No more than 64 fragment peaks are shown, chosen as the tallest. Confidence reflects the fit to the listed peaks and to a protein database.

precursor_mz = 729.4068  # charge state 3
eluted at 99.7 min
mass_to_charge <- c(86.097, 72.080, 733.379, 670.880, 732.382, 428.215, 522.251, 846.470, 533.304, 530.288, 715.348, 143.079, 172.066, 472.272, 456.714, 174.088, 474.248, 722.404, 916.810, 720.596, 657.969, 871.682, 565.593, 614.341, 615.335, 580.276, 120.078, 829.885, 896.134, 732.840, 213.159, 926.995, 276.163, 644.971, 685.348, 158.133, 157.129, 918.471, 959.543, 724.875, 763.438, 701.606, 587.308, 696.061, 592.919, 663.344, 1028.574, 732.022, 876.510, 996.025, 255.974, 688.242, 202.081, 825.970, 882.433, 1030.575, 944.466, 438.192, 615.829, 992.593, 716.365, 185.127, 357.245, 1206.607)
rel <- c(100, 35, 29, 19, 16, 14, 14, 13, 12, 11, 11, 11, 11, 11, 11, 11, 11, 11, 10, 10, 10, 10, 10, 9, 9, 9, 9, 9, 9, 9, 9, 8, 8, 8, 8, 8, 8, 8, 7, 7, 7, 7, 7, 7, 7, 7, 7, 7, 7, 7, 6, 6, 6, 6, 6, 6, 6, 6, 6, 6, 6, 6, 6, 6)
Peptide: AAGLDFQQLVLAILAESVATR
Est. probability: 0.85
Other contenders: n/a
Calculated monoisotopic mass: 2185.2107 Da
Error: -5.5 ppm
Backbone bonds with an ion: 9 of 20
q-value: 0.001
From protein: D-alanine--D-alanine ligase B (ddlB, Q88N74)
Organism: Pseudomonas putida
Residues the ladder does not order: G3-D5, F6-L9, V10-L11, A15-E16, S17-A19, T20-R21
Ion assignments:
ion	m/z
V immonium	72.080
L/I immonium	86.097
F immonium	120.078
b2	143.079
y2	276.163
b5	428.215
y5	533.304
y7-NH3	716.365
y7	733.379
y8	846.470
b9	944.466
y9	959.543
y10	1030.575

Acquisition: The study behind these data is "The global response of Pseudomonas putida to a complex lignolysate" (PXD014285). The sample is from Pseudomonas putida KT2440. Recorded for this sample: strain: KT2440; material: cell pellet; time: 10 hours. Enzymatic digestion was performed using trypsin. The measurements were made on 6550 iFunnel Q-TOF LC/MS.